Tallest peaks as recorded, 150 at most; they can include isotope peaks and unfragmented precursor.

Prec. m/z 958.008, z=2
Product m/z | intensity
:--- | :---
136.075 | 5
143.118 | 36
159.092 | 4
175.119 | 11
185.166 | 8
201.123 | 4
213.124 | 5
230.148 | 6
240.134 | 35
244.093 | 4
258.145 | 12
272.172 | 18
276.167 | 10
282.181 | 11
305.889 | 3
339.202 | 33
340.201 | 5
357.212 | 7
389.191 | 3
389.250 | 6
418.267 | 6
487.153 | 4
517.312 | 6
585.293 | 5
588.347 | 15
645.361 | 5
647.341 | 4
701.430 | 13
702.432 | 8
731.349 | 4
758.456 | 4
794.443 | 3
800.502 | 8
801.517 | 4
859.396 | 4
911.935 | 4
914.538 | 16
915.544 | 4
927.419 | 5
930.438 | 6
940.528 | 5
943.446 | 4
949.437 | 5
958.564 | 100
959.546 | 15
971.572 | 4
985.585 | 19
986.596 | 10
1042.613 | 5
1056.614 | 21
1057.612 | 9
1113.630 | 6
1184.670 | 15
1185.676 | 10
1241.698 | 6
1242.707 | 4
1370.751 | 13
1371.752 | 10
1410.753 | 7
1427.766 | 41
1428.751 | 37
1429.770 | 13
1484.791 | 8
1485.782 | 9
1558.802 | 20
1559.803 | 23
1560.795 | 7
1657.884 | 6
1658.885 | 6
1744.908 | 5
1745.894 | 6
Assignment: [Carbamidomethyl]-ISVMGGEQAANVLAQITR 0.80; or another sequence or form 0.20
Precursor neutral mass: 1914.001 Da
Fragment annotation: 143.118 -> a1 | 175.119 -> y1 | 230.148 -> a2 | 240.134 -> b2-H2O | 244.093 -> internal-GGE | 258.145 -> b2 | 276.167 -> y2 | 339.202 -> b3-H2O | 357.212 -> b3 | 389.250 -> y3 | 517.312 -> y4 | 588.347 -> y5 | 701.430 -> y6 | 702.432 -> y6 M+1 | 731.349 -> b7 | 800.502 -> y7 | 859.396 -> b8 | 914.538 -> y8 | 915.544 -> y8 M+1 | 930.438 -> b9 | 985.585 -> y9 | 986.596 -> y9 M+1 | 1056.614 -> y10 | 1057.612 -> y10 M+1 | 1184.670 -> y11 | 1185.676 -> y11 M+1 | 1370.751 -> y13 | 1371.752 -> y13 M+1 | 1410.753 -> y14-NH3 | 1427.766 -> y14 | 1558.802 -> y15 | 1559.803 -> y15 M+1 | 1560.795 -> y15 M+2 | 1657.884 -> y16 | 1658.885 -> y16 M+1 | 1744.908 -> y17

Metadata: The study's record names Legionella pneumophila subsp. pneumophila and Legionella pneumophila subsp. pneumophila str. Philadelphia 1. Sample conditions: strain: Philadelphia 1 (ATCC 33152); extract: StrepXT affinity purification, SDS-PAGE gel band. Protein digestion was performed with trypsin. What were the spectra measured on? Orbitrap Exploris 240.